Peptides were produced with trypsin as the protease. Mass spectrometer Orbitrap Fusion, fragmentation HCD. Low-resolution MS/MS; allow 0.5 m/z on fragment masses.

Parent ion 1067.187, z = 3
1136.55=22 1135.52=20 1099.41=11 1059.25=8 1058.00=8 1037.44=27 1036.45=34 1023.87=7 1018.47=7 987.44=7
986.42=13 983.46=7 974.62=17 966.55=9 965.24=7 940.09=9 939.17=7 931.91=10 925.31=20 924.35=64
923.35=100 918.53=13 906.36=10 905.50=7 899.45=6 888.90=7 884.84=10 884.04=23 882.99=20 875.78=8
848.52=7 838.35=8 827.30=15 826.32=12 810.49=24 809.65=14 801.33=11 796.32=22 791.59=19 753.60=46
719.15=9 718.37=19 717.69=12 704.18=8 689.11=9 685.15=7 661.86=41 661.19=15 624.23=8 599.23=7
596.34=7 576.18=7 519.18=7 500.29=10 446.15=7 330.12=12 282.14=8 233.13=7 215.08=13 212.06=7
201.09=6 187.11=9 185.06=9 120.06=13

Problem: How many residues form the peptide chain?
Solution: The peptide has 28 residues.

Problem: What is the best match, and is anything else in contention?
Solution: ALPNLNEHQDDEEIFLSVVIPSYNETGR
Chance of being right: 99%
Other possibilities: none

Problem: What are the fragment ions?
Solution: [(576.18, "y5"), (826.32, "y7"), (923.35, "y8"), (1036.45, "y9"), (1135.52, "y10"), (791.59, "y14^2"), (185.06, "b2"), (282.14, "b3"), (624.23, "b11^2"), (689.11, "b12^2"), (753.60, "b13^2"), (809.65, "b14^2"), (940.09, "b16^2"), (983.46, "b17^2"), (215.08, "y2-17"), (905.50, "y8-18"), (906.36, "y8-17"), (1018.47, "y9-18"), (974.62, "b17-18^2"), (801.33, "b14-17^2 or b14-18^2"), (120.06, "imm(F)"), (924.35, "y8 isotope"), (1037.44, "y9 isotope")]

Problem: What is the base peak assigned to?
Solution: The peak at m/z 923.35 is y8: the last 8 residues (PSYNETGR), charge 1+.

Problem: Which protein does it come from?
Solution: Dolichyl-phosphate beta-glucosyltransferase (ALG5, P40350), residues 60 to 87.

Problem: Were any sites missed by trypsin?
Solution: None.

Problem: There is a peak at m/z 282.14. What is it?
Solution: It is b3 at m/z 282.14: the first 3 residues (ALP), charge 1+.